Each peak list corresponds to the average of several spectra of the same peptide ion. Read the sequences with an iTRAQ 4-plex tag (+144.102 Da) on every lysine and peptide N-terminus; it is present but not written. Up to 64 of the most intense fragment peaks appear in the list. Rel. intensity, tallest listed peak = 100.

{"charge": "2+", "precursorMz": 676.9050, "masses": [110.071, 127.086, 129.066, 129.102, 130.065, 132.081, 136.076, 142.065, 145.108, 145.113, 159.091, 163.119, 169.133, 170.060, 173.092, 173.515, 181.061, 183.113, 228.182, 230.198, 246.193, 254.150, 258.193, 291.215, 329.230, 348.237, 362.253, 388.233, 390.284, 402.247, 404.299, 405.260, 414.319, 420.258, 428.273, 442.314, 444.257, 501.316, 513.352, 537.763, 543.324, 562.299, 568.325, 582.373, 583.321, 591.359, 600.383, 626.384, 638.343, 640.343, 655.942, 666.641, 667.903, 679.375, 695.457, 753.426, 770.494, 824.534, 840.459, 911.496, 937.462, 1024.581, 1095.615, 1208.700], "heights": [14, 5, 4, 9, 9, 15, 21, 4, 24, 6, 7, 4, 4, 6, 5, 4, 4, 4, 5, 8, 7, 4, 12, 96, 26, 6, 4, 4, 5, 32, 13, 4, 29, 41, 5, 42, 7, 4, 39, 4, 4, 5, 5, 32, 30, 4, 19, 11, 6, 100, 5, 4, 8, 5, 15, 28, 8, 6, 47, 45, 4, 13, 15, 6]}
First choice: LALASLGYEK (confidence 99%)
Modifications: only the fixed ones
Backbone bonds with an ion: 9 of 9
Order not fixed by the main ion series: none
Peak identities: Imm-Y at 136.076, cleaved tag at 145.108, a_1 at 230.198, b_1 at 258.193, y_1 at 291.215, b_2 at 329.230, y_2-H2O at 402.247, a_3 at 414.319, y_2 at 420.258, b_3 at 442.314, b_4 at 513.352, b_5-H2O at 582.373, y_3 at 583.321, b_5 at 600.383, y_4 at 640.343, precursor-H2O++ at 667.903, b_6-H2O at 695.457, y_5 at 753.426, b_7 at 770.494, y_6 at 840.459, y_7 at 911.496, y_8 at 1024.581, y_9 at 1095.615

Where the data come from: The specimen is from Plasmodium falciparum. Fragmentation was done with HCD.